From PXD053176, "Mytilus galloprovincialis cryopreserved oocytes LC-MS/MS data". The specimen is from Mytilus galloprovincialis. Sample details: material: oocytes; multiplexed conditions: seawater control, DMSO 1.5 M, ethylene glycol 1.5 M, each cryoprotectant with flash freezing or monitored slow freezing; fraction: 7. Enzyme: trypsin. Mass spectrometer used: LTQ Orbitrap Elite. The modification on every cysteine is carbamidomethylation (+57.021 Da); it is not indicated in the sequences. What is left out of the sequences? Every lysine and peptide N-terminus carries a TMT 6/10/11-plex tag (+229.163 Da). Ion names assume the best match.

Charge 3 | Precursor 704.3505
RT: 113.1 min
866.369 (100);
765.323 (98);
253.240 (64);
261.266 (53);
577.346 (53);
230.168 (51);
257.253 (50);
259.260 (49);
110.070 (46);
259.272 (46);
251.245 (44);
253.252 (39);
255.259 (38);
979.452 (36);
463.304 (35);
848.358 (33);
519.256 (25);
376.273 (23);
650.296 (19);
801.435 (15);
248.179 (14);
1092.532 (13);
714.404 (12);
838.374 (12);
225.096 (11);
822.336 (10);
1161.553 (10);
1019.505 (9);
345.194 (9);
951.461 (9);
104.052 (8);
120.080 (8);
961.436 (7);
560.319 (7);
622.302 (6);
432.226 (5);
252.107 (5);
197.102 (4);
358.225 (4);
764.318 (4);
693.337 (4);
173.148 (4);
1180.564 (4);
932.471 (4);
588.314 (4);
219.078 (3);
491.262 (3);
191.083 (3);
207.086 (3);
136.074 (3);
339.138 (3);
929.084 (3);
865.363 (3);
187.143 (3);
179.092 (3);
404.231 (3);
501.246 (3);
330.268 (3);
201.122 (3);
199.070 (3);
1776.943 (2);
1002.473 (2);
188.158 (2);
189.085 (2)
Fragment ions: 376.27 (y1), 463.30 (y2), 577.35 (y3), 714.40 (y4), 801.44 (y5), 932.47 (y6), 1019.51 (y7), 345.19 (b1), 432.23 (b2), 519.26 (b3), 650.30 (b4), 765.32 (b5), 866.37 (b6), 979.45 (b7), 1092.53 (b8), 560.32 (y3-NH3), 1002.47 (y7-NH3), 501.25 (b3-H2O), 848.36 (b6-H2O), 961.44 (b7-H2O), 1161.55 (b9-H2O), 404.23 (a2), 491.26 (a3), 622.30 (a4), 838.37 (a6), 951.46 (a7), 191.08 (int. SM-CO), 197.10 (int. SH-CO), 201.12 (int. LS), 207.09 (int. SH-H2O), 219.08 (int. SM), 225.10 (int. SH), 252.11 (int. HN), 339.14 (int. SHN), 104.05 (immonium M), 110.07 (immonium H), 230.17 (intact tag)
Best candidate: DSSMDTILSMSHNSK
Certainty: confident
Modifications: only the fixed ones | Molecular formula: C81[13C]8H149N21[15N]2O31S2 | Theoretical neutral mass: 2110.0440 Da | Precursor mass error: -6.8 ppm | Backbone bonds with an ion: 14 of 14